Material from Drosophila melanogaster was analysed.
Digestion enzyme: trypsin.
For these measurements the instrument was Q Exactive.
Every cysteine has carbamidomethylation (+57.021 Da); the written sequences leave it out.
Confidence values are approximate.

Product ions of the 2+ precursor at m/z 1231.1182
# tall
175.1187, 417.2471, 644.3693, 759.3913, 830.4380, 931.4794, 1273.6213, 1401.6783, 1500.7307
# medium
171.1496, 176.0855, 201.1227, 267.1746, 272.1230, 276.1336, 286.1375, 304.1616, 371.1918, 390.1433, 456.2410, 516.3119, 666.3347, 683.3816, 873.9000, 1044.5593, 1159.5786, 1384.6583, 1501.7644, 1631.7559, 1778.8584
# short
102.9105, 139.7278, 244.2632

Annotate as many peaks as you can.
175.1187 -> y1 +R | 304.1616 -> y2 +E | 417.2471 -> y3 +L | 516.3119 -> y4 +V | 644.3693 -> y5 +Q | 759.3913 -> y6 +D | 931.4794 -> y8 +TA | 1044.5593 -> y9 +L | 1159.5786 -> y10 +D | 1273.6213 -> y11 +N | 1401.6783 -> y12 +Q | 1500.7307 -> y13 +V | 1778.8584 -> y15 +FM | 371.1918 -> b4 | 683.3816 -> b7 +LAQ | 830.4380 -> b8 +F | 1384.6583 -> y12-NH3 | 666.3347 -> b7-NH3 | 171.1496 -> a2 | 272.1230 -> internal VGD | 276.1336 -> internal QF | 286.1375 -> internal GDL | 456.2410 -> internal DQVL

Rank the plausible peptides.
VVGDLAQFMVQNDLTADQVLER - 0.99

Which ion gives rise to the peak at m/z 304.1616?
The peak at m/z 304.1616 is assigned to y2, which represents the last 2 residues (ER), charge 1+.

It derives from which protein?
Pyruvate carboxylase (Pcb, Q0E9E2), residues 932 to 953 (other genes whose proteins hold it: 1).

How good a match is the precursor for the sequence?
By calculation the m/z is 1231.1232, which means an error of -4.1 ppm.

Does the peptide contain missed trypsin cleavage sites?
Zero missed sites.